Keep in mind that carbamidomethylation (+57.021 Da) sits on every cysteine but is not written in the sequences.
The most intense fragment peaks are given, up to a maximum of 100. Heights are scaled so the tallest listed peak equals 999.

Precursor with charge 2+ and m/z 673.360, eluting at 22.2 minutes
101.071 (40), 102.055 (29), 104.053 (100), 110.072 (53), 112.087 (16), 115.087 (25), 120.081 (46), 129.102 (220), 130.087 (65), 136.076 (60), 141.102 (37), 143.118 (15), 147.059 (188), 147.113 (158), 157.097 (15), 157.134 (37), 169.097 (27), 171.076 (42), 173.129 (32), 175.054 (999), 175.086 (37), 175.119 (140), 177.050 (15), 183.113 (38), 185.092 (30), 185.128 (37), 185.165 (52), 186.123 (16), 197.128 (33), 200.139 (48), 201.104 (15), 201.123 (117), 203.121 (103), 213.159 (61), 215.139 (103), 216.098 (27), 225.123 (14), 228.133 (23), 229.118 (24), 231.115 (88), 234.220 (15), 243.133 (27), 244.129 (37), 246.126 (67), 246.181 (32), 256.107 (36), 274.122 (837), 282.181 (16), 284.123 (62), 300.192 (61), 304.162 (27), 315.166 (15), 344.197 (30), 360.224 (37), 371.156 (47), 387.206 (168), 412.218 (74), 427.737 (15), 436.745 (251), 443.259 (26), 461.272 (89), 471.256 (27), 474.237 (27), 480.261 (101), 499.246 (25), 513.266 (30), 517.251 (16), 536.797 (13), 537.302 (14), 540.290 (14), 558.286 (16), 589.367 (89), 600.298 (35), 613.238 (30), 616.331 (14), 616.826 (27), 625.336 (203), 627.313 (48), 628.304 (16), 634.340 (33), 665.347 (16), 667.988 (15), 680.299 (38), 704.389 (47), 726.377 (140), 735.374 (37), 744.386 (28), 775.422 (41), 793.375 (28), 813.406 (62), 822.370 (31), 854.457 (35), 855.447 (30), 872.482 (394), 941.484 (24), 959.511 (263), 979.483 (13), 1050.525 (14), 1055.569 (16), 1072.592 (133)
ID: [Carbamyl]-MVLSPADKTNVK (99%)
Mods: carbamylation on the N-terminus; Elemental formula: C57H100N16O19S; Theoretical neutral mass: 1344.7071 Da; Protein: Hemoglobin subunit alpha (HBA1, P69905); Residues whose order the peaks leave open: none
Fragment assignments: 175.054: b1, 274.122: b2, 872.482: y8, 959.511: y9, 436.745: y8^2, 129.102: y1-H2O, 147.059: a1, 387.206: b3, 147.113: y1, 1072.592: y10, 201.123: int(LS), 480.261: y9^2, 104.053: immonium M, 461.272: y4, 589.367: y5, 412.218: int(PADK), 246.126: a2, 130.087: y1-NH3, 284.123: int(PAD), 213.159: int(VL), 300.192: int(VLS), 185.165: int(VL-CO), 627.313: int(PADKTN), 704.389: y6, 371.156: int(SPAD), 775.422: y7, 183.113: int(LS-H2O), 360.224: y3, 244.129: int(DK), 141.102: int(PA-CO), 173.129: int(LS-CO), 246.181: y2, 513.266: int(PADKT), 185.092: int(SP), 471.256: y9-H2O^2, 474.237: b4, 216.098: int(TN), 169.097: int(PA), 443.259: y4-H2O, 1055.569: y10-NH3, 282.181: int(VLS-H2O), 157.097: int(SP-CO), 315.166: int(ADK), 427.737: y8-H2O^2, 537.302: y10^2 13C, 536.797: y10^2

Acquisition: Species: Homo sapiens. Experimental condition: material: lung tissue; clinical group: lung squamous cell carcinoma tumor; method: label-free LC-MS/MS, Q Exactive, basic reversed-phase fractionation; fraction: bRPLC fraction 11. The peptides come from proteins digested with trypsin. How were the ions fragmented? By HCD.